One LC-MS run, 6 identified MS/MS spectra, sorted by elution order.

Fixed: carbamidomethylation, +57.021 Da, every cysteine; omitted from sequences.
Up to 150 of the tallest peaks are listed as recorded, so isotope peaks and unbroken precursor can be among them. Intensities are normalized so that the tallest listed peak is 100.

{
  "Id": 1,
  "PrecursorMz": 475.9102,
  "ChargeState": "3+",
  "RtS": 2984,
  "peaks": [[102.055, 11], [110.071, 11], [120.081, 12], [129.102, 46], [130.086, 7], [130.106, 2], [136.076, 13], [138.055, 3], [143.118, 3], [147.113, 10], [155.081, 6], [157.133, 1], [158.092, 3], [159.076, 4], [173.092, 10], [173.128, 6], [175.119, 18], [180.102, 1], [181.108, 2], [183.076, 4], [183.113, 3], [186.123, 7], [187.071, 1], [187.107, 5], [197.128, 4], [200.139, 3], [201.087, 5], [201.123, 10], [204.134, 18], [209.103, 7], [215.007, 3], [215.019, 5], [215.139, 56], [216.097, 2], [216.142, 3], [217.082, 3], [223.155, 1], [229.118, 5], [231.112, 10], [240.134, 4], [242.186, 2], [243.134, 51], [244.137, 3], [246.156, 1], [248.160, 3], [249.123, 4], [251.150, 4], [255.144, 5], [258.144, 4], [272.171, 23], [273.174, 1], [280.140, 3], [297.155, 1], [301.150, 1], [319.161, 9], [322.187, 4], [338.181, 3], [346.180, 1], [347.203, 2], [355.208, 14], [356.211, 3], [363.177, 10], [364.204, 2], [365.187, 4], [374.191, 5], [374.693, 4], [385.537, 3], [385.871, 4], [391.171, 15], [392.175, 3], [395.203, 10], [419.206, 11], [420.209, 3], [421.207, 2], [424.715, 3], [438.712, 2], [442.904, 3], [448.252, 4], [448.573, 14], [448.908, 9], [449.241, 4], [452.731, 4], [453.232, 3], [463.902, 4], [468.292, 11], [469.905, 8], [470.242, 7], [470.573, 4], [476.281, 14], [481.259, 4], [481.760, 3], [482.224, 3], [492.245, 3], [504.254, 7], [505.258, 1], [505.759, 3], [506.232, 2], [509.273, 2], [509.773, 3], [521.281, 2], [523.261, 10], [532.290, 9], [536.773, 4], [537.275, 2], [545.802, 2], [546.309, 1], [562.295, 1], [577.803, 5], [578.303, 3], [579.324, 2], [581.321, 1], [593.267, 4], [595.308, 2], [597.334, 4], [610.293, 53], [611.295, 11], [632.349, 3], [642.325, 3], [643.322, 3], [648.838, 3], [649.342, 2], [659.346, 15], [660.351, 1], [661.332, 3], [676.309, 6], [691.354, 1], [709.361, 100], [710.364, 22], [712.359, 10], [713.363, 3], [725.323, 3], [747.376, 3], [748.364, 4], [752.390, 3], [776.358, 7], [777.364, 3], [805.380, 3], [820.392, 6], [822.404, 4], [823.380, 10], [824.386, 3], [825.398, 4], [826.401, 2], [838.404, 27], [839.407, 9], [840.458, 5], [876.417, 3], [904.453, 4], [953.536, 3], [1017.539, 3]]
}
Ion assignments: 175.119 (y_1), 272.171 (y_2), 419.206 (y_3), 532.290 (y_4), 661.332 (y_5), 776.358 (y_6), 904.453 (y_7), 452.731 (y_7^2+), 1017.539 (y_8), 509.273 (y_8^2+), 577.803 (y_9^2+), 385.537 (y_9^3+), 648.838 (y_11^2+), 201.087 (b_2), 158.092 (y_1-NH3), 255.144 (y_2-NH3), 355.208 (y_3-CH4SO), 468.292 (y_4-CH4SO), 597.334 (y_5-CH4SO), 712.359 (y_6-CH4SO), 840.458 (y_7-CH4SO), 953.536 (y_8-CH4SO), 545.802 (y_9-CH4SO^2+), 183.076 (b_2-H2O), 391.171 (b_4-H2O), 632.349 (b_6-H2O), 747.376 (b_7-H2O), 748.364 (b_7-NH3), 374.191 (b_7-H2O^2+), 876.417 (b_8-H2O), 438.712 (b_8-H2O^2+), 102.055 (a_1), 173.092 (a_2), 469.905 (prec-H2O^3+), 713.363 (prec^2+), 280.140 (int. AAH), 322.187 (int. AHL), 110.071 (imm(H)), 273.174 (y_2 isotope), 356.211 (y_3-CH4SO isotope), 374.693 (b_7-H2O^2+ isotope), 385.871 (y_9^3+ isotope), 392.175 (b_4-H2O isotope), 420.209 (y_3 isotope), 453.232 (y_7^2+ isotope), 470.242 (prec-H2O^3+ isotope), 470.573 (prec-H2O^3+ 2nd isotope), 546.309 (y_9-CH4SO^2+ isotope), 578.303 (y_9^2+ isotope), 649.342 (y_11^2+ isotope), 777.364 (y_6 isotope)
Hits: {"EAAHLKDELM[Oxidation]PR": 0.99}
Calculated mass: 1424.7082 Da; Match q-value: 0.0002

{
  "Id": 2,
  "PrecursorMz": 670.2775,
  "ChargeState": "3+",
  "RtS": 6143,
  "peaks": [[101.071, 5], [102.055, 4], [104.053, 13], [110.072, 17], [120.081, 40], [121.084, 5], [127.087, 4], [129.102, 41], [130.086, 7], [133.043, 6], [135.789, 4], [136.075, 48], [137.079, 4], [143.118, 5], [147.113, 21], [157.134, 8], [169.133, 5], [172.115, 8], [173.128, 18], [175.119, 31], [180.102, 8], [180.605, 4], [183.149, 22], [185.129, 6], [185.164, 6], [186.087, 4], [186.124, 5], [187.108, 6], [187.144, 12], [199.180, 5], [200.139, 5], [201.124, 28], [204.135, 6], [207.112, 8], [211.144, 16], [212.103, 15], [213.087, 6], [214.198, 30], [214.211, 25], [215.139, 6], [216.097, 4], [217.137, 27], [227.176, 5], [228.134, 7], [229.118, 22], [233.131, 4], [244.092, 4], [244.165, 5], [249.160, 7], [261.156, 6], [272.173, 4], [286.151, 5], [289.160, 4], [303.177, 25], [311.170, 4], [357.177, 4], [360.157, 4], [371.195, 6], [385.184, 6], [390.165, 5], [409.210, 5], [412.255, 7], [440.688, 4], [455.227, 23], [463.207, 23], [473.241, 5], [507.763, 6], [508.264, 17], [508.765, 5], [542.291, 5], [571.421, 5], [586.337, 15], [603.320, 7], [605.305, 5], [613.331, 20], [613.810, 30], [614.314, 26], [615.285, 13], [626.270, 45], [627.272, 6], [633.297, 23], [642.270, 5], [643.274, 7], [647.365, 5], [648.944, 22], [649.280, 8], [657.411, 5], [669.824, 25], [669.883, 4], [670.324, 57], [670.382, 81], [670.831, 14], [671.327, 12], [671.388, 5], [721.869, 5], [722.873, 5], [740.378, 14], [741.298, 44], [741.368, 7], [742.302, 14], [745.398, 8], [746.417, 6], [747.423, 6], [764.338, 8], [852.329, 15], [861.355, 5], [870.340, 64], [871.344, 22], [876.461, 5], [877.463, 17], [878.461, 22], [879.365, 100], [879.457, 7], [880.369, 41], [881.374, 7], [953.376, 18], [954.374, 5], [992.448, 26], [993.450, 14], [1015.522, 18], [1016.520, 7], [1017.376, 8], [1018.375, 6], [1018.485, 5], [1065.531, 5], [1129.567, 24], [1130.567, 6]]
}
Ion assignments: 175.119 (y_1), 303.177 (y_3), 463.207 (y_4), 626.270 (y_5), 741.298 (y_6), 870.340 (y_7), 1017.376 (y_8), 286.151 (b_2), 633.297 (b_5), 764.338 (b_6), 879.365 (b_7), 992.448 (b_8), 852.329 (y_7-H2O), 953.376 (y_8-CH4SO), 615.285 (b_5-H2O), 861.355 (b_7-H2O), 102.055 (a_1), 605.305 (a_5), 648.944 (prec-CH4SO^3+), 360.157 (int. MDL), 390.165 (int. LM[Oxidation]E), 104.053 (imm(M)), 120.081 (imm(F)), 133.043 (imm(C(cam))), 136.075 (imm(Y)), 121.084 (imm(F) isotope), 137.079 (imm(Y) isotope), 627.272 (y_5 isotope), 649.280 (prec-CH4SO^3+ isotope), 742.302 (y_6 isotope), 871.344 (y_7 isotope), 880.369 (b_7 isotope), 881.374 (b_7 2nd isotope), 954.374 (y_8-CH4SO isotope), 993.450 (b_8 isotope), 1018.375 (y_8 isotope)
Hits: {"EREFAMDLM[Oxidation]EDYCGAR": 0.99}
Calculated mass: 2007.8125 Da; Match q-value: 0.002

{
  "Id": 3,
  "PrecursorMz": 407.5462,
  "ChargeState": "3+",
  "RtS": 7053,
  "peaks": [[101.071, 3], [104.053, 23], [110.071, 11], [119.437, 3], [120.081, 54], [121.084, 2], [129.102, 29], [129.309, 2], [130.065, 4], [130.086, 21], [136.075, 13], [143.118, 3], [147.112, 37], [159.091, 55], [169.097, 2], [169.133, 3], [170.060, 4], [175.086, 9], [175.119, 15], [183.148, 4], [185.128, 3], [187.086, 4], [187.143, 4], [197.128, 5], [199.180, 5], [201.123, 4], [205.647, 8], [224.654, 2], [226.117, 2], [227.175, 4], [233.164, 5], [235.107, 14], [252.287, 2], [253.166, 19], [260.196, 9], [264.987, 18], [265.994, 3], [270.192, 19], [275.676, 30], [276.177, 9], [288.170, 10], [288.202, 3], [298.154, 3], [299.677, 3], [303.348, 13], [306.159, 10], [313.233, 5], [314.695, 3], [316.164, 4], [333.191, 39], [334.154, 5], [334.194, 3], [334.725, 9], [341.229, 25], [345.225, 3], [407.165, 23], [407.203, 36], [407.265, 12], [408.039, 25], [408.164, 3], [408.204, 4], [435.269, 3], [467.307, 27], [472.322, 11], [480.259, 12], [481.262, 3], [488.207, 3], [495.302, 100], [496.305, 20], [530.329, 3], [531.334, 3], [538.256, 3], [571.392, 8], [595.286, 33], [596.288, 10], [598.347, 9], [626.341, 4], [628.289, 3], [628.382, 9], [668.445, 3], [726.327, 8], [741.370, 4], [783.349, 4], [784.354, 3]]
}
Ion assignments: 147.112 (y_1), 333.191 (y_2), 480.259 (y_3), 595.286 (y_4), 726.327 (y_5), 783.349 (y_6), 270.192 (b_2), 341.229 (b_3), 495.302 (b_5), 626.341 (b_6), 741.370 (b_7), 129.102 (y_1-H2O), 130.086 (y_1-NH3), 316.164 (y_2-NH3), 253.166 (b_2-NH3), 313.233 (a_3), 467.307 (a_5), 598.347 (a_6), 169.097 (int. AP), 226.117 (int. APG), 306.159 (int. FW-CO), 334.154 (int. FW), 104.053 (imm(M)), 120.081 (imm(F)), 159.091 (imm(W)), 121.084 (imm(F) isotope), 334.194 (y_2 isotope), 481.262 (y_3 isotope), 496.305 (b_5 isotope), 596.288 (y_4 isotope), 784.354 (y_6 isotope)
Hits: {"LRAPGMDFWK": 0.99}
Calculated mass: 1219.6172 Da; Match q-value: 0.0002

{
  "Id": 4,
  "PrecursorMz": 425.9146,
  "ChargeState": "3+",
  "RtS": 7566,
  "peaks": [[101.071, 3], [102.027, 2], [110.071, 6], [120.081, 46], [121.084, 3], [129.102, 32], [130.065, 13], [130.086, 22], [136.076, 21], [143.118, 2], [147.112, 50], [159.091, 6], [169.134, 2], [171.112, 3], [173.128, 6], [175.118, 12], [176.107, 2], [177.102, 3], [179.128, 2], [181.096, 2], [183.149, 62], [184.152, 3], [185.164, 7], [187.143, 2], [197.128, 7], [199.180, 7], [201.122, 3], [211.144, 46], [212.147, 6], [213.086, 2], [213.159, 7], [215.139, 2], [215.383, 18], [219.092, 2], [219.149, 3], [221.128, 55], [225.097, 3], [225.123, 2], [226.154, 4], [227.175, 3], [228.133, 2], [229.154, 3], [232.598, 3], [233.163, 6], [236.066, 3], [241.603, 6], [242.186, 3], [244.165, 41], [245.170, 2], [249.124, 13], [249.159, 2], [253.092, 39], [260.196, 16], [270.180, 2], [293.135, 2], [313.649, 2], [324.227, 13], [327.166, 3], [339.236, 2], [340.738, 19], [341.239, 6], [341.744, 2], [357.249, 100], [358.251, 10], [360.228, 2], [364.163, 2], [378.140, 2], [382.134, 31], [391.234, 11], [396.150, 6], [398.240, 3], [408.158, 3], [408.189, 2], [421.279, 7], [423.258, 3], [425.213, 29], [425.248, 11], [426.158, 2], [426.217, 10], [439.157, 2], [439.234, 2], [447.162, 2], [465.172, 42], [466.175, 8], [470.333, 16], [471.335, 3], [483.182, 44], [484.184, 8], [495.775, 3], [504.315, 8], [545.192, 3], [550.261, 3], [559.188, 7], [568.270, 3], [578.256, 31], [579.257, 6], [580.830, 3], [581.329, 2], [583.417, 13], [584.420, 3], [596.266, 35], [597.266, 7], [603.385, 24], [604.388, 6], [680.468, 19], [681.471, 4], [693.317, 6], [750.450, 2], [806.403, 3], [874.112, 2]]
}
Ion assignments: 147.112 (y_1), 260.196 (y_2), 357.249 (y_3), 179.128 (y_3^2+), 470.333 (y_4), 583.417 (y_5), 680.468 (y_6), 340.738 (y_6^2+), 253.092 (b_2), 382.134 (b_3), 483.182 (b_4), 596.266 (b_5), 693.317 (b_6), 806.403 (b_7), 129.102 (y_1-H2O), 130.086 (y_1-NH3), 242.186 (y_2-H2O), 339.236 (y_3-H2O), 465.172 (b_4-H2O), 578.256 (b_5-H2O), 225.097 (a_2), 568.270 (a_5), 183.149 (int. LP-CO), 187.143 (int. TL-CO), 197.128 (int. TL-H2O), 199.180 (int. LI-CO), 211.144 (int. LP), 215.139 (int. TL), 227.175 (int. LI), 324.227 (int. LPL), 421.279 (int. PLIP), 110.071 (imm(H)), 184.152 (int. LP-CO isotope), 212.147 (int. LP isotope), 341.239 (y_6^2+ isotope), 341.744 (y_6^2+ 2nd isotope), 358.251 (y_3 isotope), 466.175 (b_4-H2O isotope), 471.335 (y_4 isotope), 484.184 (b_4 isotope), 579.257 (b_5-H2O isotope), 584.420 (y_5 isotope), 597.266 (b_5 isotope), 681.471 (y_6 isotope)
Hits: {"DHETLPLIPIK": 0.99}
Calculated mass: 1274.7234 Da; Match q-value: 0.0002

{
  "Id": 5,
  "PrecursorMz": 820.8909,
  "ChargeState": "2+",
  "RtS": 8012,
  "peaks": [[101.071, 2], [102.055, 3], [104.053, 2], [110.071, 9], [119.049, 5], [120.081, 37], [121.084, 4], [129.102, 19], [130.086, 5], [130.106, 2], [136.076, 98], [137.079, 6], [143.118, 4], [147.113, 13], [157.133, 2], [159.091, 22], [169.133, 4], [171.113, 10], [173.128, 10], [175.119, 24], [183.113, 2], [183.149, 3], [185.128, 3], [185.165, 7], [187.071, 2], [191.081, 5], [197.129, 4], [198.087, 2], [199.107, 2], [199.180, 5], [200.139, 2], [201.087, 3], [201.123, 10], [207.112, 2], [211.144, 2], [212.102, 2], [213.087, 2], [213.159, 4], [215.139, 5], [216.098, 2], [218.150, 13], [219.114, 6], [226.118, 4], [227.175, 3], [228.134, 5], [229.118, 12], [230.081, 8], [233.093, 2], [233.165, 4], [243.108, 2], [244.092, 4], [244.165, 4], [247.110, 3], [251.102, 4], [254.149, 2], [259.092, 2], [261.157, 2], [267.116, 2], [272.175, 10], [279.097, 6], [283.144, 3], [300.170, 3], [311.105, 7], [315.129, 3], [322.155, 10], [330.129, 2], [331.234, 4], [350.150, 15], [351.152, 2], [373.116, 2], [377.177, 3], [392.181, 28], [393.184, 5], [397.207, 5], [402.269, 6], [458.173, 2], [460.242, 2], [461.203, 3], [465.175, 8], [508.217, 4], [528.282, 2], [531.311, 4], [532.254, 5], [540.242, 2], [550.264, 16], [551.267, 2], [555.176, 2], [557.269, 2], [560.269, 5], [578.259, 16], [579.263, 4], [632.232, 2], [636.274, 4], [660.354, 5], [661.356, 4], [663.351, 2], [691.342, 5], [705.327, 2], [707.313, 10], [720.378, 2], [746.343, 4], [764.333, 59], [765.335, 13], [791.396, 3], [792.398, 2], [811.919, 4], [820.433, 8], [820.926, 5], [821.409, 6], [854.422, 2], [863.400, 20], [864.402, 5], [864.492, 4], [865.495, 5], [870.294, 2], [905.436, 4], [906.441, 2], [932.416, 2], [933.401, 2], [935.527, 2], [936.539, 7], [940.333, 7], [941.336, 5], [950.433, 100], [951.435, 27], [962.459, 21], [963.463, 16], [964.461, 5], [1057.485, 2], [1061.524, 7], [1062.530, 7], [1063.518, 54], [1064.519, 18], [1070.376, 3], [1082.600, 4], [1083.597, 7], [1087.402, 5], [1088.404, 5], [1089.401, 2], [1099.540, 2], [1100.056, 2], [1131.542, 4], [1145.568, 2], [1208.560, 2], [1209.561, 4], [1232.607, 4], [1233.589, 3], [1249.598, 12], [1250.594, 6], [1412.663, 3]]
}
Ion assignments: 175.119 (y_1), 377.177 (y_3), 508.217 (y_4), 636.274 (y_5), 707.313 (y_6), 764.333 (y_7), 863.400 (y_8), 950.433 (y_9), 1063.518 (y_10), 1249.598 (y_11), 1412.663 (y_12), 229.118 (b_2), 392.181 (b_3), 578.259 (b_4), 691.342 (b_5), 932.416 (y_9-H2O), 933.401 (y_9-NH3), 201.123 (a_2), 550.264 (a_4), 663.351 (a_5), 228.134 (int. VGA), 251.102 (int. DY-CO), 272.175 (int. WI-CO), 279.097 (int. DY), 300.170 (int. WI), 322.155 (int. YW-CO), 350.150 (int. YW), 465.175 (int. DYW), 101.071 (imm(Q)), 104.053 (imm(M)), 136.076 (imm(Y)), 159.091 (imm(W)), 137.079 (imm(Y) isotope), 351.152 (int. YW isotope), 393.184 (b_3 isotope), 551.267 (a_4 isotope), 579.263 (b_4 isotope), 765.335 (y_7 isotope), 864.402 (y_8 isotope), 951.435 (y_9 isotope), 1064.519 (y_10 isotope), 1250.594 (y_11 isotope)
Hits: {"LDYWISVGAQMSDR": 0.99}
Calculated mass: 1639.7664 Da; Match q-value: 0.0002

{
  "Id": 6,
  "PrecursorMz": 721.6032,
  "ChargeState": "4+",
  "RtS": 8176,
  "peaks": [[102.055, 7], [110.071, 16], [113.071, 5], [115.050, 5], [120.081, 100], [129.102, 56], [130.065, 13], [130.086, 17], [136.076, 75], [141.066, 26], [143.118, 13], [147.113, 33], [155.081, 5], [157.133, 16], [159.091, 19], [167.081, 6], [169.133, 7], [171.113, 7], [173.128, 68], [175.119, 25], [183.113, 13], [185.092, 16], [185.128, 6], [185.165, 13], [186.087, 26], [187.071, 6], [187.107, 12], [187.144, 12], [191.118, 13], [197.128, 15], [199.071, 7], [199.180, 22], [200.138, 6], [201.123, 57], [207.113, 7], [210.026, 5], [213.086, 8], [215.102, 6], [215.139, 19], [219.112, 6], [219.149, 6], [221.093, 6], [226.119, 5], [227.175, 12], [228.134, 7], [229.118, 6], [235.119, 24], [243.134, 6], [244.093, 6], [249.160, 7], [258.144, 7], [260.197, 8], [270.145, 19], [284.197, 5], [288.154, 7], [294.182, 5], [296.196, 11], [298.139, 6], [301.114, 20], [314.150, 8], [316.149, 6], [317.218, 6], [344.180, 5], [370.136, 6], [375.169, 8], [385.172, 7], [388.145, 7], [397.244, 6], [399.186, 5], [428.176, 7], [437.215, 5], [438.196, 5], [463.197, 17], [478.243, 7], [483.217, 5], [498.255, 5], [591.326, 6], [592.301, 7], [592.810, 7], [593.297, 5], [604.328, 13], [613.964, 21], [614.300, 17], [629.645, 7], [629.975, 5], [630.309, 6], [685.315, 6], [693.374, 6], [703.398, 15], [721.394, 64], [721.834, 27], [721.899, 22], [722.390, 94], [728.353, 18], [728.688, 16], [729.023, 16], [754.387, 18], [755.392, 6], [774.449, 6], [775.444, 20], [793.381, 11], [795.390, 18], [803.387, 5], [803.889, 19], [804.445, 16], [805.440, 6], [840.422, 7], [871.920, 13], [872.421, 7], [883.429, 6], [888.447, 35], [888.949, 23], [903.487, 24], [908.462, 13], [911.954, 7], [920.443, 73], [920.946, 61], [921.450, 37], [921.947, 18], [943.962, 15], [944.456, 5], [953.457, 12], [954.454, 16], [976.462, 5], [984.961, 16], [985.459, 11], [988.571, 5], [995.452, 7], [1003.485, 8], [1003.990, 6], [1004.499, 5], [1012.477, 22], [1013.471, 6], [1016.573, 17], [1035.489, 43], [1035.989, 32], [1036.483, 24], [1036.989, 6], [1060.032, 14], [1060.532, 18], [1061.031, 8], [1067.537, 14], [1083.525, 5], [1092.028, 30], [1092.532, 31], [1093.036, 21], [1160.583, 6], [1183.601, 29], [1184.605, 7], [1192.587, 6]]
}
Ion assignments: 175.119 (y_1), 478.243 (y_4), 591.326 (y_5), 754.387 (y_6), 883.429 (y_7), 803.387 (y_13^2+), 871.920 (y_14^2+), 920.443 (y_15^2+), 613.964 (y_15^3+), 984.961 (y_16^2+), 1035.489 (y_17^2+), 1092.028 (y_18^2+), 728.353 (y_18^3+), 115.050 (b_2), 186.087 (b_3), 301.114 (b_4), 388.145 (b_5), 888.447 (y_15-CH4SO^2+), 976.462 (y_16-NH3^2+), 1003.485 (y_17-CH4SO^2+), 1060.032 (y_18-CH4SO^2+), 1083.525 (y_18-NH3^2+), 370.136 (b_5-H2O), 483.217 (b_6-H2O), 244.093 (int. GAD), 270.145 (int. SLS-H2O), 288.154 (int. SLS), 298.139 (int. DSL-H2O), 316.149 (int. DSL), 344.180 (int. LTE), 102.055 (imm(E)), 110.071 (imm(H)), 120.081 (imm(F)), 136.076 (imm(Y)), 614.300 (y_15^3+ isotope), 728.688 (y_18^3+ isotope), 729.023 (y_18^3+ 2nd isotope), 755.392 (y_6 isotope), 872.421 (y_14^2+ isotope), 888.949 (y_15-CH4SO^2+ isotope), 920.946 (y_15^2+ isotope), 921.450 (y_15^2+ 2nd isotope), 921.947 (y_15^2+ 3rd isotope), 985.459 (y_16^2+ isotope), 1003.990 (y_17-CH4SO^2+ isotope), 1004.499 (y_17-CH4SO^2+ 2nd isotope), 1035.989 (y_17^2+ isotope), 1036.483 (y_17^2+ 2nd isotope), 1036.989 (y_17^2+ 3rd isotope), 1060.532 (y_18-CH4SO^2+ isotope), 1061.031 (y_18-CH4SO^2+ 2nd isotope), 1092.532 (y_18^2+ isotope), 1093.036 (y_18^2+ 2nd isotope)
Hits: {"GGADSLSILTEPHFFQGDKEYLGM[Oxidation]VR": 0.99}
Calculated mass: 2882.3909 Da; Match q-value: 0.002

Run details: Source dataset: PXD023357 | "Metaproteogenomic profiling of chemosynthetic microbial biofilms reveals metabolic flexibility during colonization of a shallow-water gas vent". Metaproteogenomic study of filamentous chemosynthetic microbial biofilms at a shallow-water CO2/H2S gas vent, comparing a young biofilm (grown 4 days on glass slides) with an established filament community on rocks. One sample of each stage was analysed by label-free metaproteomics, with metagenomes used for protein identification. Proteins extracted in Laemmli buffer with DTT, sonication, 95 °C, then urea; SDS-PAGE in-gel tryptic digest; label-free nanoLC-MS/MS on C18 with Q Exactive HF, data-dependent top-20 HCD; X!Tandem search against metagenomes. Sample conditions: organism: microbial mat metagenome (Epsilon- and Gammaproteobacteria); material: filamentous microbial biofilm; setting: shallow-water marine gas vent, about 3 m depth; extract: total protein, Laemmli buffer and urea, in-gel trypsin digest; method: label-free nanoLC-MS/MS, C18, Q Exactive HF, data-dependent acquisition. Digestion of the proteins employed trypsin.